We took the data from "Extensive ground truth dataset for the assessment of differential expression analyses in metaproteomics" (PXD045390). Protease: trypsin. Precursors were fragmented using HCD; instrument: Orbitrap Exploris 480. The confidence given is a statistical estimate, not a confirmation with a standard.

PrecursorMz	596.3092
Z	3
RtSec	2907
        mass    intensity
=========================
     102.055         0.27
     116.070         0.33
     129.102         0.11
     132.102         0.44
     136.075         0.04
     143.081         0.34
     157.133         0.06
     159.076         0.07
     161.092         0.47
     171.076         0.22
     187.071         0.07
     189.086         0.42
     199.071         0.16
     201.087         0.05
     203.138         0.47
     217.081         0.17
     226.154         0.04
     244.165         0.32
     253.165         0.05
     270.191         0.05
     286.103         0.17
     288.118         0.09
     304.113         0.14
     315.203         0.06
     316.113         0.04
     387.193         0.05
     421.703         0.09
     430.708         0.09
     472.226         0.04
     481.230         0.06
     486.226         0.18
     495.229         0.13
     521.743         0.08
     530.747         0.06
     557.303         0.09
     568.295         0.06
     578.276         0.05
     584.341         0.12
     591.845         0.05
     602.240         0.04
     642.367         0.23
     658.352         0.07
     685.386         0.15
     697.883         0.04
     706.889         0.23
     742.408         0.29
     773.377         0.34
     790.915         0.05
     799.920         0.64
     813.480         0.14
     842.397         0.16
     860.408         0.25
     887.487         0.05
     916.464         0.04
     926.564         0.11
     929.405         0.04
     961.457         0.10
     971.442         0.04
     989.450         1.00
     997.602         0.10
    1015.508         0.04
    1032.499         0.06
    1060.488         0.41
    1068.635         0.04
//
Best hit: STDAETNAALKTPATAPK (99%)
Chemical formula: C75H127N21O29; Precursor mass error: -2.8 ppm; Matched intensity: 43%; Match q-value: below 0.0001
Marked peaks:
  102.06 imm E
  129.10 y1-H2O
  161.09 a2
  171.08 b2-H2O
  189.09 b2
  226.15 y2-H2O
  244.17 y2
  286.10 b3-H2O
  288.12 internal TDA
  304.11 b3
  315.20 y3
  316.11 internal DAE
  584.34 y6
  591.85 y12++
  642.37 y13++
  685.39 y7
  697.88 y14-H2O++
  706.89 y14++
  742.41 y15++
  790.92 y16-H2O++
  799.92 y16++
  813.48 y8
  926.56 y9
  997.60 y10
  1068.64 y11
Probable second peptide in the scan: IRTGETDSEAL, 2+, precursor 596.29. Ions: y1 132.10, y2 203.14, b2 270.19, b5 557.30, b6 658.35, b7 773.38, b8 860.41, b9 989.45, b10 1060.49